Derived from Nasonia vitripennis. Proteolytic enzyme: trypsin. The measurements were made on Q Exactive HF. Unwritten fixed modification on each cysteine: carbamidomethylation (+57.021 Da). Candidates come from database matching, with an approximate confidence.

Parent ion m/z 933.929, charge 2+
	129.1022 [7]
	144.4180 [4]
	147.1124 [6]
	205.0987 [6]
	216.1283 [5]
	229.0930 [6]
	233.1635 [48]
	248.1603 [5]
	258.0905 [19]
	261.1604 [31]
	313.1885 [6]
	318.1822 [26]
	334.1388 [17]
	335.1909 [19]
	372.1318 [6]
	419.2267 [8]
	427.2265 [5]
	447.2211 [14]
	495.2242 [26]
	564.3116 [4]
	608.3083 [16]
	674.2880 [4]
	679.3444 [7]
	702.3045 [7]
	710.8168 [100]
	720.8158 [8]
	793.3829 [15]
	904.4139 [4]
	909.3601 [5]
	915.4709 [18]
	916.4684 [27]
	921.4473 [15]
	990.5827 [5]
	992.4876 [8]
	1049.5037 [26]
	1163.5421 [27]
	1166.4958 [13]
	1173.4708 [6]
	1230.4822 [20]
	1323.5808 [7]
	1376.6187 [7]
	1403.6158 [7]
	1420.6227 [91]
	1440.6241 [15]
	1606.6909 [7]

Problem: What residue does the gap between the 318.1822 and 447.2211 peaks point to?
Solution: Difference 129.0389, in line with glutamate (E) (residue mass 129.0426).

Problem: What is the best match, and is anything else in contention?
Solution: {"IFGEPCNGAQNALCSTK": "firm, 99%"}

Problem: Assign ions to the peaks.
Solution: 147.1124: y1; 248.1603: y2; 335.1909: y3; 495.2242: y4; 608.3083: y5; 679.3444: y6; 793.3829: y7; 921.4473: y8; 992.4876: y9; 1049.5037: y10; 1163.5421: y11; 1323.5808: y12; 1420.6227: y13; 710.8168: y13^2; 1606.6909: y15; 261.1604: b2; 318.1822: b3; 447.2211: b4; 129.1022: y1-18; 904.4139: y8-17; 1403.6158: y13-17; 702.3045: y13-17^2; 233.1635: a2; 419.2267: a4; 205.0987: internal FG; 258.0905: internal PC; 334.1388: internal FGE; 372.1318: internal PCN; 427.2265: internal QNAL

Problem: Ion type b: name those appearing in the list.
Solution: b2, b3 and b4.

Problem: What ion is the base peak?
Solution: The ion y13^2 gives the peak at m/z 710.8168; it corresponds to the last 13 residues (PCNGAQNALCSTK), charge 2+.

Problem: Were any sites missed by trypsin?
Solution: Count: 0.

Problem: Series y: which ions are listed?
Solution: y1, y2, y3, y4, y5, y6, y7, y8, y9, y10, y11, y12, y13 and y15.